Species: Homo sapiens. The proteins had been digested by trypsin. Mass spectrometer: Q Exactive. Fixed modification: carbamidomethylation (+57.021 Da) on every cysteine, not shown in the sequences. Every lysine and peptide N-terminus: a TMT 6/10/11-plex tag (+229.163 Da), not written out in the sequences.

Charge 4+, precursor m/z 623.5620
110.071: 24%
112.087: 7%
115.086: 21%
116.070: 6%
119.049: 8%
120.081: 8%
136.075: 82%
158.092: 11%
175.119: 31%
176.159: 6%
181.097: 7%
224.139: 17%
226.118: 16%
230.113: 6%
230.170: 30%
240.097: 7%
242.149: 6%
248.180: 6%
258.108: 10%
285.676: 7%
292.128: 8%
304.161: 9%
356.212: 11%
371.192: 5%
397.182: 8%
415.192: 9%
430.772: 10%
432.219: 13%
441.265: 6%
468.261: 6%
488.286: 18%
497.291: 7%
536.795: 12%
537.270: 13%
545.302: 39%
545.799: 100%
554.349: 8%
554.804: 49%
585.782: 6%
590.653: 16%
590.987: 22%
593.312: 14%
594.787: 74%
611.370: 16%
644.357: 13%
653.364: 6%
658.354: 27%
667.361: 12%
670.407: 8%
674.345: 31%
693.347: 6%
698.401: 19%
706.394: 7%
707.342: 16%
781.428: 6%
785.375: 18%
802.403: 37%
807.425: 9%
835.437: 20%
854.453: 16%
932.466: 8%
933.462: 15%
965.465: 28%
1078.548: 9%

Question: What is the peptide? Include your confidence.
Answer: GS[Phospho]FKDDPQLYQEIQER
Reliability: confident, 99%

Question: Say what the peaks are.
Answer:
ion	m/z
y1	175.12
y2	304.16
y3	432.22
y4	545.30
y5	674.35
y6	802.40
y7	965.47
y8	1078.55
b5++	537.27
b6++	594.79
b8++	707.34
y1-NH3	158.09
y3-NH3	415.19
y6-NH3	785.38
b2-H3PO4	356.21
b4-H3PO4++	430.77
b5-H3PO4++	488.29
b6-H3PO4++	545.80
b6-H2O++	585.78
b8-H3PO4++	658.35
int. PQ	226.12
int. QE-CO	230.11
int. QE-H2O	240.10
int. QL	242.15
int. QE	258.11
int. YQ	292.13
int. QEI	371.19
imm R-NH3	112.09
imm F	120.08
imm Y	136.08
whole tag	230.17

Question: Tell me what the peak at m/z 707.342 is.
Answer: For m/z 707.342, the assignment is b8++: the first 8 residues (GSFKDDPQ), charge 2+.

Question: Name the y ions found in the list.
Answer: y1, y2, y3, y4, y5, y6, y7 and y8.

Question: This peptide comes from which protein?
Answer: Rho guanine nucleotide exchange factor 16 (ARHGEF16, Q5VV41), residues 207 to 222.

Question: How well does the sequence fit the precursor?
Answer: The error is -0.3 ppm relative to the theoretical m/z of 623.5622.